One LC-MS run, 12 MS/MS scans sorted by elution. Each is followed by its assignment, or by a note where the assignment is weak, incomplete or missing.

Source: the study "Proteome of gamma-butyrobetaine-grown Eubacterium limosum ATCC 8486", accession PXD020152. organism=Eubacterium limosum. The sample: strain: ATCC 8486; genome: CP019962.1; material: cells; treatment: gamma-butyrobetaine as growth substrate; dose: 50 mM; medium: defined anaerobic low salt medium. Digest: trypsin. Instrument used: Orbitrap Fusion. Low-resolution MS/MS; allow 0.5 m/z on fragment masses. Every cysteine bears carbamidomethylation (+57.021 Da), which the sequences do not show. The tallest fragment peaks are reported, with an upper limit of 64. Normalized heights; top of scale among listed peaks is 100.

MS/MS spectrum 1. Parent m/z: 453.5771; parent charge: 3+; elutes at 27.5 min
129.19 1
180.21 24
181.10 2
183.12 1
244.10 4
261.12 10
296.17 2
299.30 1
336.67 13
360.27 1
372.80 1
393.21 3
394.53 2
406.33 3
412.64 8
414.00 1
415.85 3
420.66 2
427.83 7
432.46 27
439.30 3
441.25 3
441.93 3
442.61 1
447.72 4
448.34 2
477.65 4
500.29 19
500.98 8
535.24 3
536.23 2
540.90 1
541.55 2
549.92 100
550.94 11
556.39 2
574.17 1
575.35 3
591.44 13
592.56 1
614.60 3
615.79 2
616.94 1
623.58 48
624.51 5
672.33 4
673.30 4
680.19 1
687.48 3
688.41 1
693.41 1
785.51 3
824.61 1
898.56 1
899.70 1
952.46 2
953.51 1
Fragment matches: {"406.33": "y3 +MQK", "535.24": "y4 +E", "672.33": "y5 +H", "336.67": "y5^2", "785.51": "y6 +L", "393.21": "y6^2", "500.29": "y8^2 +TL", "549.92": "y9^2 +V", "623.58": "y10^2 +M(+15.99)", "261.12": "b2 +IM(+15.99)", "687.48": "b6", "556.39": "b5-18", "447.72": "precursor-18^3", "688.41": "b6+i"}
Top candidate: IM(+15.99)VTLLHEMQK
Probability correct: 0.99

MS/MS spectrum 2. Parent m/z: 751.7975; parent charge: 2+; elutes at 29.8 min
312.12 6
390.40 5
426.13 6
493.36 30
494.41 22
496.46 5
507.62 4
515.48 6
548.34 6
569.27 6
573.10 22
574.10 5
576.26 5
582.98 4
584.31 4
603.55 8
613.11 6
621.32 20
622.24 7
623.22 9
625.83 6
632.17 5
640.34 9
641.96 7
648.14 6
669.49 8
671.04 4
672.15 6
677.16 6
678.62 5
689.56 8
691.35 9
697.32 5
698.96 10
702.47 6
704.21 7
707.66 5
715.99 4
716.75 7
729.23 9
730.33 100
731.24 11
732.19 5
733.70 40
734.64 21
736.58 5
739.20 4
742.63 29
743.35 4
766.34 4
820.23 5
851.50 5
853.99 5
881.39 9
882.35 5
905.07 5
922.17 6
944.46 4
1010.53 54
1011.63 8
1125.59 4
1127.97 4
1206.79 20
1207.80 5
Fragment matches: {"1010.53": "y8", "1125.59": "y9 +D", "881.39": "b7", "1206.79": "b10 +EPV", "493.36": "y4 or b4", "742.63": "precursor-18^2", "882.35": "b7+i", "1011.63": "y8+i", "1207.80": "b10+i"}
Top candidate: M(+15.99)VMDCVEEPVDY
Probability correct: 0.75
Also possible: MVM(+15.99)DCVEEPVDY (prob. 0.15)
Positional isomers that this scan does not fully resolve.

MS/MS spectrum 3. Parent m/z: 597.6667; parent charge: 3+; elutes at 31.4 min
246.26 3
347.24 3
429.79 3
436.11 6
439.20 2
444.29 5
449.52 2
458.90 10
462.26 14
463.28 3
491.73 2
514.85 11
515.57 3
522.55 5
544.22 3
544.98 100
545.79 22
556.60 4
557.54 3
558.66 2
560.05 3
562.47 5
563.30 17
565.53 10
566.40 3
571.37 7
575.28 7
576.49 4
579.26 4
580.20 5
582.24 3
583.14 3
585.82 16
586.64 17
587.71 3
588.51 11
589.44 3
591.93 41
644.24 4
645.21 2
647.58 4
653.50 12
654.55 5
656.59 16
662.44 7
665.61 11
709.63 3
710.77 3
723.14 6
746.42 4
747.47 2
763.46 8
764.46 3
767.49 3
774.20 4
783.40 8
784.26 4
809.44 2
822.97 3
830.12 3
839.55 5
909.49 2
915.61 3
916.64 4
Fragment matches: {"246.26": "y2 +AR", "347.24": "y3 +T", "462.26": "y4 +D", "575.28": "y5 +L", "662.44": "y6 +S", "763.46": "y7 +T", "915.61": "b9", "514.85": "b10^2 +L", "565.53": "b11^2 +T", "665.61": "b13^2 +SL", "444.29": "y4-18", "586.64": "y11-18^2", "656.59": "b13-18^2", "591.93": "precursor-18^3", "463.28": "y4+i", "764.46": "y7+i"}
Top candidate: KAVESSISLLTSLDTAR
Probability correct: 0.99

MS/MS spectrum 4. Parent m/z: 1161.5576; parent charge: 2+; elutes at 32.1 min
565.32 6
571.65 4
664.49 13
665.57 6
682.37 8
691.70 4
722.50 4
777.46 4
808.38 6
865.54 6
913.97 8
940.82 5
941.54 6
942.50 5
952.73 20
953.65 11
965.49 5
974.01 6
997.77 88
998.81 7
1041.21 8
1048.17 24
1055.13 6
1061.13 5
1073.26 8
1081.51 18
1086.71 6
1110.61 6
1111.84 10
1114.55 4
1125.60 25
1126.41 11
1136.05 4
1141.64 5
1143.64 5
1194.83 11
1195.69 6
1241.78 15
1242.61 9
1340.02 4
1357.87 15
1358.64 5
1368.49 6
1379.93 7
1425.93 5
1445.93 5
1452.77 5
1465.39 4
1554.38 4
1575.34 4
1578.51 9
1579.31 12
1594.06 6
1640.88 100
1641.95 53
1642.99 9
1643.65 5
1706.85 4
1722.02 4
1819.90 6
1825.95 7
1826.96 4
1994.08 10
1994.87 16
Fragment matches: {"808.38": "y8", "865.54": "y9 +G", "952.73": "y10 +S", "1081.51": "y11 +E", "1194.83": "y12 +I", "1357.87": "y13 +Y", "1640.88": "y15 +PW", "1825.95": "y17 +GQ", "1994.08": "y19 +PA", "997.77": "y19^2", "1048.17": "y20^2 +T", "682.37": "b8", "965.49": "b10 +PW", "1241.78": "b12 +YI", "1110.61": "b11-18", "1111.84": "b11-17", "664.49": "y6 or b8-18", "953.65": "y10+i", "1195.69": "y12+i", "1242.61": "b12+i", "1641.95": "y15+i", "1826.96": "y17+i"}
Top candidate: AGVTPAGQPWYIESGSGMGDTLK
Probability correct: 0.99

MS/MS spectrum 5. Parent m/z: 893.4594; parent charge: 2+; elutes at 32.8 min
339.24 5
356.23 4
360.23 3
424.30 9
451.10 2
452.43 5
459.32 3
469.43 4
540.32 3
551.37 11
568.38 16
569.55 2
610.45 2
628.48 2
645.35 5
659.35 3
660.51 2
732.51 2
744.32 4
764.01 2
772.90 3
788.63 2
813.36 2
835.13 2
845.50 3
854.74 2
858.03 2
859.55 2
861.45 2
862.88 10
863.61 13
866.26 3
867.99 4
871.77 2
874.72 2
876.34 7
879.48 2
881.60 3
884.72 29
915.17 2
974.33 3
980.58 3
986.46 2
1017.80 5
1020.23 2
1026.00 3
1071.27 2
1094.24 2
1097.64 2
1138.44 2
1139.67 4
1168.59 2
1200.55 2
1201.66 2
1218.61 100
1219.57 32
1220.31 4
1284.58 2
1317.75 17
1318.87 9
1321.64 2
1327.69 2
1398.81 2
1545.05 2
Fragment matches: {"360.23": "y3 +QGR", "459.32": "y4 +V", "659.35": "y6 +AE", "1218.61": "y11", "1317.75": "y12 +V", "772.90": "y14^2 +NI", "356.23": "b3 +QIN", "469.43": "b4 +I", "568.38": "b5 +V", "1327.69": "b12", "1200.55": "y11-18", "1201.66": "y11-17", "339.24": "b3-17", "452.43": "b4-17", "551.37": "b5-17", "980.58": "b9-18", "540.32": "a5", "884.72": "precursor-18^2", "569.55": "b5+i", "1219.57": "y11+i", "1318.87": "y12+i"}
Top candidate: QINIVPDFAEAEVQGR
Probability correct: 0.99

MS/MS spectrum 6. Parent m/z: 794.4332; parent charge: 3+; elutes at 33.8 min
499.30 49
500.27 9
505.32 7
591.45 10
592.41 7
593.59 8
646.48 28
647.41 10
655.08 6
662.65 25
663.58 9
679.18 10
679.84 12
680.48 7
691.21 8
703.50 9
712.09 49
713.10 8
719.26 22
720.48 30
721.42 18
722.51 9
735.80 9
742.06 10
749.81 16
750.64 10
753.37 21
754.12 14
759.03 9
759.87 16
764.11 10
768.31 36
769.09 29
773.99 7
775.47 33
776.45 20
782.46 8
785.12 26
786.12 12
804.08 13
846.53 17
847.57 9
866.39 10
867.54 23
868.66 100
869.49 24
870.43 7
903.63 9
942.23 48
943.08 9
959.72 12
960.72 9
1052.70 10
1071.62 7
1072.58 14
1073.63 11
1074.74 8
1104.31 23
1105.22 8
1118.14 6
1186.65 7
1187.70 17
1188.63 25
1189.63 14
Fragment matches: {"499.30": "y4", "646.48": "y5 +F", "775.47": "y6 +E", "846.53": "y7 +A", "959.72": "y8 +L", "712.09": "b13^2", "768.31": "b14^2 +L", "804.08": "b15^2 +A", "868.66": "b16^2 +E", "942.23": "b17^2 +F", "1104.31": "b20^2 +PQV", "662.65": "b12^2 or y17^3", "500.27": "y4+i", "647.41": "y5+i", "776.45": "y6+i", "847.57": "y7+i", "960.72": "y8+i"}
Top candidate: AVILTDNRPEDVVLAEFPQVR
Probability correct: 0.90

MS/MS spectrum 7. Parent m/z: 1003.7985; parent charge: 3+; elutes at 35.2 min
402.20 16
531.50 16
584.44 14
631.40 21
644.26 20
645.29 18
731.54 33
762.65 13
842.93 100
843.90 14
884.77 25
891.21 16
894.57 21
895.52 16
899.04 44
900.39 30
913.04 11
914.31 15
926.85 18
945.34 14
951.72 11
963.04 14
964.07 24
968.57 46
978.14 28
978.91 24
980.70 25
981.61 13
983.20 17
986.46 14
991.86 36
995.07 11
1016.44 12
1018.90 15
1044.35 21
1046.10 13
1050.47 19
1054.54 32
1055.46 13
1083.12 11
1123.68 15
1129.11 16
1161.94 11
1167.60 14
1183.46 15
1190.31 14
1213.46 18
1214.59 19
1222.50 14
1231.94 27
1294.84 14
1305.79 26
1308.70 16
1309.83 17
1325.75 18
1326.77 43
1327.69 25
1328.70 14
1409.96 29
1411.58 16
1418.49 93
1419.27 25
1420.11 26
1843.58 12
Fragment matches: {"402.20": "y3 +QVR", "531.50": "y4 +E", "644.26": "y5 +L", "731.54": "y6 +S", "894.57": "y7 +Y", "1054.54": "y8 +C", "1167.60": "y9 +I", "584.44": "y9^2", "899.04": "y16^2", "980.70": "y17^2 +Y", "1231.94": "y22^2", "1050.47": "b10", "1213.46": "b11 +Y", "1326.77": "b12 +I", "1183.46": "b22^2", "1418.49": "b26^2", "1308.70": "b12-18", "762.65": "b15-18^2", "913.04": "b18-18^2", "1055.46": "y8+i", "1327.69": "b12+i"}
Top candidate: LTSVFDDNASYIGTGDGEICYSLEQVR
Probability correct: 0.90

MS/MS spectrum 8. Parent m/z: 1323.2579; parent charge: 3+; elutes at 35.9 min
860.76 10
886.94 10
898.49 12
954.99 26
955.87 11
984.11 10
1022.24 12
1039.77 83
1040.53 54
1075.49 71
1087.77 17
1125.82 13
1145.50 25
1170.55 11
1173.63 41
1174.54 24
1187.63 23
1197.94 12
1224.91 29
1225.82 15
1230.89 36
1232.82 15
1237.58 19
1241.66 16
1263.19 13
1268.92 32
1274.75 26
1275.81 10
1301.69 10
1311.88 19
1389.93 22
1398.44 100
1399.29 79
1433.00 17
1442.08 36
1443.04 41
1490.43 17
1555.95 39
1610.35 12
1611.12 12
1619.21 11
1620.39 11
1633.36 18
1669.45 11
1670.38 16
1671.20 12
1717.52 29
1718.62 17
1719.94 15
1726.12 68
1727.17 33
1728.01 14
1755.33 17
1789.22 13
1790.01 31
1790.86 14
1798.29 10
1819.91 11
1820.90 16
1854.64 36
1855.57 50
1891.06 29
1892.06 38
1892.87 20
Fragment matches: {"1173.63": "y12", "1301.69": "y13 +Q", "1819.91": "y19", "1891.06": "y20 +A", "1790.01": "y35^2", "1039.77": "b18^2", "1125.82": "b20^2 +AT", "1197.94": "b22^2 +GS", "1398.44": "b26^2", "1442.08": "b27^2 +S", "1669.45": "b32^2", "1726.12": "b33^2 +I", "1854.64": "y36^2 or b36^2", "1174.54": "y12+i", "1820.90": "y19+i", "1892.06": "y20+i"}
Top candidate: LFEDGAEEVHEM(+15.99)M(+15.99)EDLGIATGSSDAQSPEGATIGSLIE
Probability correct: 0.90

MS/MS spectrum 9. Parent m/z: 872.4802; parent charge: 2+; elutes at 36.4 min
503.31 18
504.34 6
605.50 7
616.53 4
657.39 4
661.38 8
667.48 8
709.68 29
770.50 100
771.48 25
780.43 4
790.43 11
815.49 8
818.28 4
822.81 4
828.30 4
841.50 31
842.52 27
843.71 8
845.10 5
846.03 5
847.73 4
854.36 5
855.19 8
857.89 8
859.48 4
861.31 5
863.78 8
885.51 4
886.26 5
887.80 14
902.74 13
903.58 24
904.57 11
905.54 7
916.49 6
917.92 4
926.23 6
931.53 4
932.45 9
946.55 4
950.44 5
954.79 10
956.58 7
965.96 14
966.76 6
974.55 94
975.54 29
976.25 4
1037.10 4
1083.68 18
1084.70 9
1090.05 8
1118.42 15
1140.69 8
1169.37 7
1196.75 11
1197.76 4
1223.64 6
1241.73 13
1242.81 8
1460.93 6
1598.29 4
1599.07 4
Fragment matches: {"503.31": "y4", "616.53": "y5 +I", "770.50": "y7 +PG", "841.50": "y8 +A", "954.79": "y9 +I", "1083.68": "y10 +E", "1196.75": "y11 +I", "661.38": "b6", "790.43": "b7 +E", "903.58": "b8 +I", "974.55": "b9 +A", "1241.73": "b12 +PGI", "885.51": "b8-18", "956.58": "b9-18", "1223.64": "b12-18", "946.55": "a9", "863.78": "precursor-18^2", "504.34": "y4+i", "771.48": "y7+i", "904.57": "b8+i", "975.54": "b9+i", "1084.70": "y10+i", "1197.76": "y11+i", "1242.81": "b12+i"}
Top candidate: DGVYLIEIAPGIDLQK
Probability correct: 0.99

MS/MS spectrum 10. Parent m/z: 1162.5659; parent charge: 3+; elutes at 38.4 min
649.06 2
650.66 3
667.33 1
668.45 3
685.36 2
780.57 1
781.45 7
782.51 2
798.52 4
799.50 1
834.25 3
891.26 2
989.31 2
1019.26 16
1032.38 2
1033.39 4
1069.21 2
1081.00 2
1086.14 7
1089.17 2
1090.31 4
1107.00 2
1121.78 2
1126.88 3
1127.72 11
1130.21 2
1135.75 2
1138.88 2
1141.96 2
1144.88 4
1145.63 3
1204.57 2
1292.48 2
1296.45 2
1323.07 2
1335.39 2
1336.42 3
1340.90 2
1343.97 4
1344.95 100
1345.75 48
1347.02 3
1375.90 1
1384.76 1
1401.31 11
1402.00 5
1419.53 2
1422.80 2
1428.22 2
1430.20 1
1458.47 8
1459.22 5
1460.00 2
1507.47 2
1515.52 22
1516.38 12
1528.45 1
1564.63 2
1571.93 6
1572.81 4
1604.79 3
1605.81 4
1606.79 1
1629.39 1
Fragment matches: {"989.31": "y17^2", "1089.17": "y19^2 +IS", "1138.88": "y20^2 +V", "1344.95": "y24^2", "1401.31": "y25^2 +L", "1458.47": "y26^2 +N", "1515.52": "y27^2 +N", "1571.93": "y28^2 +I", "685.36": "b6", "798.52": "b7 +L", "1422.80": "b13", "781.45": "b7-17", "782.51": "b7-17+i", "799.50": "b7+i"}
Top candidate: TELINNLPEDAVISFYGQGEWADLCAGPHIR
Probability correct: 0.90

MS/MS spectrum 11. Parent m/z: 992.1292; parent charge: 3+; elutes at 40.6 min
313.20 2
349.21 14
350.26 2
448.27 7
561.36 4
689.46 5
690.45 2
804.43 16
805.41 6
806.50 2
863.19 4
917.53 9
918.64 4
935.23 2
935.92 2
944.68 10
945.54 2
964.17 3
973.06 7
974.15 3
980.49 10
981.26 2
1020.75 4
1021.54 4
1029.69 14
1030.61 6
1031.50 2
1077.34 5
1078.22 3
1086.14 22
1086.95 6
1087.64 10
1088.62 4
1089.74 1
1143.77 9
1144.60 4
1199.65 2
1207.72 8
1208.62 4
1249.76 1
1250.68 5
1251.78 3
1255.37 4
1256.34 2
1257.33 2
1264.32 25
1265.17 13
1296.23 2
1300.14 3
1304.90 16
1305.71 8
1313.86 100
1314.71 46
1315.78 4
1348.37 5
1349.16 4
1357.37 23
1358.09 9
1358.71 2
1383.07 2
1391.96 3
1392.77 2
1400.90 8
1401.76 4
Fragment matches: {"349.21": "y3 +SSR", "448.27": "y4 +V", "561.36": "y5 +I", "689.46": "y6 +Q", "804.43": "y7 +D", "917.53": "y8 +I", "1087.64": "y10 +GL", "1250.68": "y11 +Y", "944.68": "b16^2", "973.06": "b17^2 +G", "1029.69": "b18^2 +L", "1086.14": "b19^2 +I", "1143.77": "b20^2 +D", "1207.72": "b21^2 +Q", "1264.32": "b22^2 +I", "1313.86": "b23^2 +V", "1357.37": "b24^2 +S", "1400.90": "b25^2 +S", "1304.90": "b23-18^2", "350.26": "y3+i", "690.45": "y6+i", "805.41": "y7+i", "918.64": "y8+i", "1088.62": "y10+i", "1251.78": "y11+i"}
Top candidate: DTDRDNFMSAEEALEYGLIDQIVSSR
Probability correct: 0.90

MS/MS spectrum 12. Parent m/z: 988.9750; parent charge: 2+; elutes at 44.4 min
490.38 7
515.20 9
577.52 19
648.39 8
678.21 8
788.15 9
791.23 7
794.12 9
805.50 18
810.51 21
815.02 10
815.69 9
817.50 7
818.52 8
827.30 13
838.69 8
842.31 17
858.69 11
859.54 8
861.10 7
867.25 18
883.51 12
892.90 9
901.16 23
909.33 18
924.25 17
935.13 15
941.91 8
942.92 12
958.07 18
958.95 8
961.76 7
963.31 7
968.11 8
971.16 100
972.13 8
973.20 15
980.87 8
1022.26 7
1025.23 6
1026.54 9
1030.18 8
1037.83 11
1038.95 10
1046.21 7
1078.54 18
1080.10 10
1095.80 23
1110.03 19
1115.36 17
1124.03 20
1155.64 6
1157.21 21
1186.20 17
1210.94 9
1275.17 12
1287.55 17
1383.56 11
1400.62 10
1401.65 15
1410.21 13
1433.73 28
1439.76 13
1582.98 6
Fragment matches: {"490.38": "y4", "805.50": "y7 +DIS", "1433.73": "y13", "810.51": "y15^2 +SV", "867.25": "y16^2 +L", "1287.55": "b12", "1400.62": "b13 +I", "1155.64": "b11-17", "1383.56": "b13-17"}
Top candidate: DELSVDGNQDVDISITTR
Probability correct: 0.90